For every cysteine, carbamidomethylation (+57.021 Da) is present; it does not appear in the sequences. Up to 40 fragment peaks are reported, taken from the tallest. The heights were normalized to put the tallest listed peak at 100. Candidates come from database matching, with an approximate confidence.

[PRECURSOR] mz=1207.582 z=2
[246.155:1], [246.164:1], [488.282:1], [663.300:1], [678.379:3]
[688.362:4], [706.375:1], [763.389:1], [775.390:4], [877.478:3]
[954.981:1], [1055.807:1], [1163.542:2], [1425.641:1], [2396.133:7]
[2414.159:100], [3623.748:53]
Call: AGLTYSLGINNFSDWSEAELAR
Est. probability: 90%
Other possibilities: -
Calculated mass: 2413.1550 Da | Bonds covered: 7 of 21 | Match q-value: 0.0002 | Observed mass: 2413.149 Da | Residues whose order the peaks leave open: A1-L7, I9-F12, S13-W15, E17-A18, E19-L20, A21-R22
Fragment ions: y2 = 246.16; y4 = 488.28; y6 = 688.36; y7 = 775.39; y10 = 1163.54; b7 = 706.38; b8 = 763.39; a7 = 678.38; precursor = 2414.16

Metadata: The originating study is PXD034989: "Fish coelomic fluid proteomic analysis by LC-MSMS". The protease here was trypsin. The data come from timsTOF Pro.